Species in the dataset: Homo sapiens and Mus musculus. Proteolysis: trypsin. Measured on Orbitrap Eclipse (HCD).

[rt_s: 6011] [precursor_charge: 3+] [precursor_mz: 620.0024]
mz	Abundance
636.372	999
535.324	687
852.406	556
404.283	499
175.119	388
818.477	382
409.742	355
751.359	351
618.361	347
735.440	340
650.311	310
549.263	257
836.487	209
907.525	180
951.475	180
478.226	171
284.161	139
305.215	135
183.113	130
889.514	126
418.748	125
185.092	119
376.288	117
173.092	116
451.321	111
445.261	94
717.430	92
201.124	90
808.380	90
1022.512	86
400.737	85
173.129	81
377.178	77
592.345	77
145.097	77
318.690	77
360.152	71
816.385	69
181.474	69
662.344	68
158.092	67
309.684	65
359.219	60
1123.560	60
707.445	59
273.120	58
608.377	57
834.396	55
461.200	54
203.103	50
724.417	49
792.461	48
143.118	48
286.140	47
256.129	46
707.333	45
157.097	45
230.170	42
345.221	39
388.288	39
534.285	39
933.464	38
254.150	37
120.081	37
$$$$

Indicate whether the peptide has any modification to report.
Yes, it is modified: a TMTpro tag on the N-terminus.

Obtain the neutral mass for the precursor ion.
1856.985 Da = 3 × (m/z − 1.00728).

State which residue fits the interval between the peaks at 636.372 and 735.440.
The gap comes to 99.068. The residue that fits is valine (V), residue mass 99.068.

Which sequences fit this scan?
{"[+304.2071]-VMTVTAVTTTATSDR": "99%"}

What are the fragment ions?
175.119 y1, 377.178 y3, 478.226 y4, 549.263 y5, 650.311 y6, 751.359 y7, 852.406 y8, 951.475 y9, 1022.512 y10, 1123.560 y11, 662.344 y13++, 404.283 b1, 535.324 b2, 636.372 b3, 735.440 b4, 836.487 b5, 907.525 b6, 158.092 y1-NH3, 273.120 y2-NH3, 360.152 y3-NH3, 461.200 y4-NH3, 834.396 y8-H2O, 933.464 y9-H2O, 618.361 b3-H2O, 717.430 b4-H2O, 818.477 b5-H2O, 889.514 b6-H2O, 376.288 a1, 608.377 a3, 707.445 a4, 145.097 int(TA-CO), 173.092 int(TA), 173.129 int(TV-CO), 183.113 int(TV-H2O), 185.092 int(TT-H2O), 201.124 int(TV), 203.103 int(TT), 305.215 cleaved tag

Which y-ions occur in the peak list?
y1, y3, y4, y5, y6, y7, y8, y9, y10, y11 and y13.